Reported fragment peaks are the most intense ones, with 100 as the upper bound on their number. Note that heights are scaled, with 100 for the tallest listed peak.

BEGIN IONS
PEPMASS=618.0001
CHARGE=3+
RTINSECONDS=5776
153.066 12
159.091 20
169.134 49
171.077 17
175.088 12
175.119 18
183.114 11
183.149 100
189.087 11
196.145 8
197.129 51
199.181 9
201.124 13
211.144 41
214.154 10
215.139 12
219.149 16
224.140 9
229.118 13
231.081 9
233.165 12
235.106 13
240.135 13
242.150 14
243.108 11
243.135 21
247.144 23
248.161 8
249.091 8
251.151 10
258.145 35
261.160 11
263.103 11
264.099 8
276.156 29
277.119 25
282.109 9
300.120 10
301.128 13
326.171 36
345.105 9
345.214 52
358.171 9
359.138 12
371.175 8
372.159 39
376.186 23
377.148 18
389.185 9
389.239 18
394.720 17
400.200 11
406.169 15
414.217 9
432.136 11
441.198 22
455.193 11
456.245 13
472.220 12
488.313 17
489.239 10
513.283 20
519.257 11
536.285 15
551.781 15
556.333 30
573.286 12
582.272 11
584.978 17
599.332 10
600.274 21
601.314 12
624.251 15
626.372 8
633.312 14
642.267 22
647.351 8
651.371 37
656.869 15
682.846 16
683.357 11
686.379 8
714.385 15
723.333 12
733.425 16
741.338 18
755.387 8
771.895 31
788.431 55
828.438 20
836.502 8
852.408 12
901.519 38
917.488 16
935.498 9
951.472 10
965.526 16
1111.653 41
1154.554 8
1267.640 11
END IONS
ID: VPLDDGGSPILHYVIEK - 99%
Chemical formula: C85H134N20O26
Matched intensity: 39%
Bonds covered: 12 of 16
What each peak is:
  788.43 y6
  197.13 b2
  169.13 a2
  1111.65 y9
  901.52 y7
  651.37 y5
  326.17 internal PLD
  258.15 y2-H2O
  771.90 y14++
  556.33 y9++
  276.16 y2
  441.20 internal PLDD
  513.28 internal LHYV
  828.44 y15++
  389.24 y3
  741.34 b8
  584.98 y16+++
  394.72 y6++
  488.31 y4
  682.85 b13++
  656.87 y12++
  714.39 y13++
  723.33 b8-H2O
  601.31 b12++
  400.20 internal HYV
  951.47 b10
  345.11 internal DDGG
  414.22 internal LHY

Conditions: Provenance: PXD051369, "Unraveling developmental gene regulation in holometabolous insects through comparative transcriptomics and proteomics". The material is from Bombyx mori. Developmental time course of the silkworm Bombyx mori covering egg, larval, pupal and adult stages, profiled by paired proteomics and 3' RNA-seq from the same whole-animal samples. Five pooled replicates per timepoint were measured by label-free single-shot proteomics to characterise stage-specific protein dynamics and compare them with transcripts and with Drosophila melanogaster. The sample: material: whole animal; time: egg, freshly laid (white); stage: egg. The protease used was trypsin. Fragmentation was carried out by HCD, with Orbitrap Exploris 480 as the instrument.